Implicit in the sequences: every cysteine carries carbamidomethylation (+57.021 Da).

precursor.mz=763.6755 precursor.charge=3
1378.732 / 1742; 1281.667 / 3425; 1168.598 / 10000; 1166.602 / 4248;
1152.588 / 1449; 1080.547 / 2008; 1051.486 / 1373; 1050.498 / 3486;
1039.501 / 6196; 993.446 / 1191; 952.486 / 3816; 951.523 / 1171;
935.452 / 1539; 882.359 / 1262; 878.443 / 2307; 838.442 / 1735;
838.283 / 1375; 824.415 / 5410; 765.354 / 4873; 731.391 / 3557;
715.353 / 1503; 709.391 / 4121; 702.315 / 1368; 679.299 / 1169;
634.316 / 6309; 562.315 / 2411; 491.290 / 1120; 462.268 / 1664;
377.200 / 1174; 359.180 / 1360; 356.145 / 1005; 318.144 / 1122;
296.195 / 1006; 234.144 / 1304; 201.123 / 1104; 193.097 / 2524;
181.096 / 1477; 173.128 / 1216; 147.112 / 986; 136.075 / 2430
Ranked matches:
- VTIEMPEEYM(+15.99)GDIMGDVTSR [0.55]
- VTIEM(+15.99)PEEYMGDIMGDVTSR [0.35]
Matched peaks (top candidate):
* 136.08 = immonium Y
* 173.13 = a2
* 201.12 = b2
* 296.20 = b3-18
* 356.15 = int. PEE
* 462.27 = y4
* 634.32 = y6
* 765.35 = y7
* 878.44 = y8
* 1050.50 = y10

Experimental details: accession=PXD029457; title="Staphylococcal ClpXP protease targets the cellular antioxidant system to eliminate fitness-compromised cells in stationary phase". Sample species: Staphylococcus aureus. enzyme=trypsin. Instrument | Orbitrap Fusion Lumos.